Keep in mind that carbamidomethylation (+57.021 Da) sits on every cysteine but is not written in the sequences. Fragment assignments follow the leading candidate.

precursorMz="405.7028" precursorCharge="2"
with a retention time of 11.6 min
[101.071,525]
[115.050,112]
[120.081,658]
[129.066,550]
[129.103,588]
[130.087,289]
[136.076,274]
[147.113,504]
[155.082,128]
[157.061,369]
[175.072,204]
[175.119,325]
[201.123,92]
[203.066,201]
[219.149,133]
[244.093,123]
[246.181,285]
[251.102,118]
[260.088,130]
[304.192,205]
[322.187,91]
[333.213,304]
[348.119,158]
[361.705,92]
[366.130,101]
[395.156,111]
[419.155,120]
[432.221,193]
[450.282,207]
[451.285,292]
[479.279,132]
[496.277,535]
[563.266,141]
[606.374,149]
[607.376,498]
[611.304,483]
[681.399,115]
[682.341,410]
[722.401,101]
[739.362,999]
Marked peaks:
- y1, 147.113
- y2, 246.181
- y3, 333.213
- y4, 496.277
- y5, 611.304
- y6, 682.341
- y7, 739.362
- b2, 129.066
- y1-H2O, 129.103
- y1-NH3, 130.087
- a2, 101.071
- GAD internal, 244.093
- YS internal, 251.102
- DYS-H2O internal, 348.119
- DYS internal, 366.130
- imm(Y), 136.076
Best hit: AGADYSVK (prob. 99%)
Modified residues: none | Theoretical neutral mass: 809.3919 Da | Precursor mass error: -1.1 ppm | Explained intensity: 57% | From protein: Protein LHCP TRANSLOCATION DEFECT (LTD, Q8VY88) | Position in protein: 140-147

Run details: Sample conditions: organism: Arabidopsis thaliana; strain: Col-0; material: purified chloroplasts from rosette leaves; time: about 9 weeks after sowing; medium: potting mix, short day (10 h light); extract: PreOmics iST lysis, S-trap tryptic digest. The digest was prepared with trypsin. Acquired on Q Exactive HF with HCD.